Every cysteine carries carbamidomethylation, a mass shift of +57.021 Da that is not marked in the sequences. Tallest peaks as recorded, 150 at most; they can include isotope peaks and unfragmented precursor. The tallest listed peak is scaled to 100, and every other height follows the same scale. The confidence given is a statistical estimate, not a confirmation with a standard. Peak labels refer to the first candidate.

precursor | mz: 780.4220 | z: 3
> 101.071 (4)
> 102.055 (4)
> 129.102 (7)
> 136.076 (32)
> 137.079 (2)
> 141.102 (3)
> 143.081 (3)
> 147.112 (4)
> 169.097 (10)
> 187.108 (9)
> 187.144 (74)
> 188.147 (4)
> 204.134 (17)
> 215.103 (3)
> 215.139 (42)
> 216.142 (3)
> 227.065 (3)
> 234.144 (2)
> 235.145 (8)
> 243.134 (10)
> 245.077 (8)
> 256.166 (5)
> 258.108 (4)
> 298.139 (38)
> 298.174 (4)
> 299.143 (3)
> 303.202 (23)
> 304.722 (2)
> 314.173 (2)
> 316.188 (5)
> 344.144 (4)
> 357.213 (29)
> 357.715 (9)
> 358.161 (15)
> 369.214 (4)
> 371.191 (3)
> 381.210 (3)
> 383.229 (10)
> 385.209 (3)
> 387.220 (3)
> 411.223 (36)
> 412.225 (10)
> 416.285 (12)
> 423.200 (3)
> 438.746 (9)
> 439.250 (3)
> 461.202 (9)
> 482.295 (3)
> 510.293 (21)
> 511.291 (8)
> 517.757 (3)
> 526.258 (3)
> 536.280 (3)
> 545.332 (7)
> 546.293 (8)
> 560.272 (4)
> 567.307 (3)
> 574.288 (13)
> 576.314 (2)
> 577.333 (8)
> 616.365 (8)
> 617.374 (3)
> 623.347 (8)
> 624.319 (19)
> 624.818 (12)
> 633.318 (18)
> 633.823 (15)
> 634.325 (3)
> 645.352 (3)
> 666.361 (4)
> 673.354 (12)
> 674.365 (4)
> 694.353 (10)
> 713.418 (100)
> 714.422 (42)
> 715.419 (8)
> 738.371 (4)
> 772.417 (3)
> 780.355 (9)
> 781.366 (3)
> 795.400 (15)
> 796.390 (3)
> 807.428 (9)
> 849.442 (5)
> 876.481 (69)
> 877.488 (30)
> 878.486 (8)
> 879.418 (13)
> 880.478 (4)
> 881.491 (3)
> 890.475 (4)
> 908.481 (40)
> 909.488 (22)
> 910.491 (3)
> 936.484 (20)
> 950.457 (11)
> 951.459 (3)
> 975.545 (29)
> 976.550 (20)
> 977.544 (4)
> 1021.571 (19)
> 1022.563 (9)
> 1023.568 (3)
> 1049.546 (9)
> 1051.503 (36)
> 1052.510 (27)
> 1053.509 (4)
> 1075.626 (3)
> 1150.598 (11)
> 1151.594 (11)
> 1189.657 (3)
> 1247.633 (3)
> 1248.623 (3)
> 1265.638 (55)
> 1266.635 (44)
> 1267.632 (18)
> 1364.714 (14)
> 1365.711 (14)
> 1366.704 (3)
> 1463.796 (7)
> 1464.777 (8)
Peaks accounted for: y1 +K at 147.112, y2 +G at 204.134, y3 +V at 303.202, y4 +I at 416.285, y5 +E at 545.332, y6 +A at 616.365, y7 +P at 713.418, y7²⁺ at 357.213, y8 +Y at 876.481, y8²⁺ at 438.746, y9 +V at 975.545, y11 +DV at 1189.657, b2 +TL at 215.139, b3 +T at 316.188, b4 +A at 387.220, b6 +VH at 623.347, b7 +D at 738.371, b8 +G at 795.400, b9 +I at 908.481, b10 +L at 1021.571, b11 +E at 1150.598, b12 +D at 1265.638, b12²⁺ at 633.318, b13 +V at 1364.714, b14 +V at 1463.796, y1-H2O at 129.102, y2-NH3 at 187.108, b3-H2O at 298.174, b4-H2O at 369.214, b9-H2O at 890.475, b12-H2O at 1247.633, b12-H2O²⁺ at 624.319, a2 at 187.144, int. PA-CO at 141.102, int. PA at 169.097, int. DV at 215.103, int. ED-H2O at 227.065, int. LE at 243.134, int. ED at 245.077, int. PAE at 298.139, int. DVV at 314.173, int. EDV at 344.144, int. LED at 358.161, int. PAEI at 411.223, int. AVHD at 423.200, int. YPAE at 461.202, int. PAEIV at 510.293, imm(E) at 102.055, imm(Y) at 136.076, imm(Y)+i at 137.079, a2+i at 188.147, b2+i at 216.142, int. PAE+i at 299.143, y7²⁺+i at 357.715, int. PAEI+i at 412.225, y8²⁺+i at 439.250, b12-H2O²⁺+i at 624.818, b12²⁺+i at 633.823, b12²⁺+2i at 634.325, y7+i at 714.422, y7+2i at 715.419, y8+i at 877.488, y8+2i at 878.486, b9+i at 909.488, b9+2i at 910.491, y9+i at 976.550, b11+i at 1151.594, b12+i at 1266.635, b12+2i at 1267.632, b13+i at 1365.711, b13+2i at 1366.704
Suggested sequence: TLTAVHDGILEDVVYPAEIVGK - 0.99
PTMs: none; Elemental formula: C106H171N25O34; Calculated monoisotopic mass: 2338.2420 Da; Error: +0.9 ppm; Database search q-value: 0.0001; Measured neutral mass: 2338.244 Da; Residues whose order the peaks leave open: T1-L2, V5-H6

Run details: Digestion: trypsin. Acquired on Q Exactive.